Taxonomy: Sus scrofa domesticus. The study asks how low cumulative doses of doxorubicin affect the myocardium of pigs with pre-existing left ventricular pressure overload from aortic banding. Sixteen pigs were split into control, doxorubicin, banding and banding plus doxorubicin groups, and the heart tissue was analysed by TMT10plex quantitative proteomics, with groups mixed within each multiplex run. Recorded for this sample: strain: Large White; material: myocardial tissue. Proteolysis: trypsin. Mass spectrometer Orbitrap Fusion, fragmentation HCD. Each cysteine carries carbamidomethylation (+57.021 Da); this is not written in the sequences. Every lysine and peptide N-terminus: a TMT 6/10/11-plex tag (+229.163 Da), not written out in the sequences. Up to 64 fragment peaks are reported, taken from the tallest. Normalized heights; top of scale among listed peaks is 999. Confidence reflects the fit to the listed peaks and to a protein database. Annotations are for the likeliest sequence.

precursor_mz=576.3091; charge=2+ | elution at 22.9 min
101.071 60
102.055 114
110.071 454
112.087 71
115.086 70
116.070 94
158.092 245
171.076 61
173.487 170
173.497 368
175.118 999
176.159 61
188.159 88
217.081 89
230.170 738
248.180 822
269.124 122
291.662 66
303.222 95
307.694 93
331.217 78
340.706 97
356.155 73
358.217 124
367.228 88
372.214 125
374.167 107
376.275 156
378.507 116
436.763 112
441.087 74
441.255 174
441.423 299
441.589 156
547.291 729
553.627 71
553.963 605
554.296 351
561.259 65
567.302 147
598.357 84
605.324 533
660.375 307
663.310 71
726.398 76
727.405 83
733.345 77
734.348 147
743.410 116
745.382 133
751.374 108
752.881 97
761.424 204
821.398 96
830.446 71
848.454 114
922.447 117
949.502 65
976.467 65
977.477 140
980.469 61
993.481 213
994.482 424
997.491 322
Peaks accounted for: y1 (175.118), y5 (605.324), y7 (821.398), b1 (331.217), b3 (547.291), b4 (660.375), b5 (761.424), b6 (848.454), y1-17 (158.092), y3-17 (374.167), b5-18 (743.410), b6-18 (830.446), a1 (303.222), precursor-18^2+ (567.302), imm E (102.055), imm R-17 (112.087), cleaved tag (230.170)
Call: TTDLTSER
ID confidence: high, 99%
Modified residues: only the fixed ones
Error: +0.3 ppm
Share of listed intensity explained: 39%
Bond coverage: 6 of 7
Residues the ladder does not order: T2-D3